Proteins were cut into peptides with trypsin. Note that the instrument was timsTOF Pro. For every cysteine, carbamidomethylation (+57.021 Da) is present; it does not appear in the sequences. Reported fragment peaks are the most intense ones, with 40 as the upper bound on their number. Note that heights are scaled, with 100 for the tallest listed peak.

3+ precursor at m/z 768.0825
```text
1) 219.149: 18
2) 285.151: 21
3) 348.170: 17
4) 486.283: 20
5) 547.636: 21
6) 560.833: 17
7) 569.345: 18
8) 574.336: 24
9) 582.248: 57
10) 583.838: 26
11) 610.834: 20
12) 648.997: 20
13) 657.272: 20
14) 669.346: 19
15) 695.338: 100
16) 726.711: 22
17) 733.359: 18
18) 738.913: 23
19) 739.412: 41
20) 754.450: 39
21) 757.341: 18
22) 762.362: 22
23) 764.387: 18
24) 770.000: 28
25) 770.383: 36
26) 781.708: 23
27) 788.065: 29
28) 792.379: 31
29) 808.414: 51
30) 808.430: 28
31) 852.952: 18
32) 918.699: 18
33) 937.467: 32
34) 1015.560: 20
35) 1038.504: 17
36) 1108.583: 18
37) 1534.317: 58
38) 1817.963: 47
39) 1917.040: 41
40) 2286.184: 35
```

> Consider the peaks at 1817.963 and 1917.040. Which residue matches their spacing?
gap=99.077; residue=valine (V); residue mass=99.068

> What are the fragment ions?
y4 (582.248), y5 (695.338), y5^2+ (348.170), y6 (808.414), y7 (937.467), y8 (1038.504), y11^2+ (669.346), y14^2+ (852.952), y15 (1817.963), y16 (1917.040), y17^2+ (1015.560), b7 (754.450), b11-H2O^2+ (574.336), b14-H2O^2+ (738.913), b14-H2O^2+ isotope (739.412)

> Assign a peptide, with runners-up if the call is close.
#1 TGNLVIRPNSIVTELIYDER, 99%